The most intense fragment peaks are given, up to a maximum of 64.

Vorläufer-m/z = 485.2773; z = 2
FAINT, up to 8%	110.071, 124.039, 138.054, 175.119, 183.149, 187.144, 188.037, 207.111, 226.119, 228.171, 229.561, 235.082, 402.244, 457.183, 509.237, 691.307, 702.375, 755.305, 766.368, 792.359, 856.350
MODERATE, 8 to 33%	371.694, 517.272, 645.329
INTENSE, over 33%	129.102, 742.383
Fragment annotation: 175.119 y1+, 402.244 y3+, 517.272 y4+, 645.329 y5+, 742.383 y6+, 371.694 y6++, 228.171 b2+, 226.119 internal PQ
First choice: VKPQDVQR, 99%
Mods: none
Calculated monoisotopic mass: 968.5403 Da
Precursor mass error: -0.3 ppm
Matched intensity: 51%
Cleavages seen: 5 of 7
Protein: Large ribosomal subunit protein bL25 (rplY, Q9KRK0)
Precursor neutral mass: 968.540 Da
Order not shown by the fragments: V1-K2, V6-Q7

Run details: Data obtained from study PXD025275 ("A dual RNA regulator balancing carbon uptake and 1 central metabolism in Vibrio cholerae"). Source organism: Vibrio cholerae O1 biovar El Tor str. N16961. Experimental condition: material: cell lysate immunoprecipitate; genotype: wild type with empty vector control; treatment: anti-FLAG pull-down; medium: LB; time: mid-log phase. The protein sample was treated with trypsin for digestion. Peptides were fragmented with HCD and the spectra were recorded on Q Exactive Plus.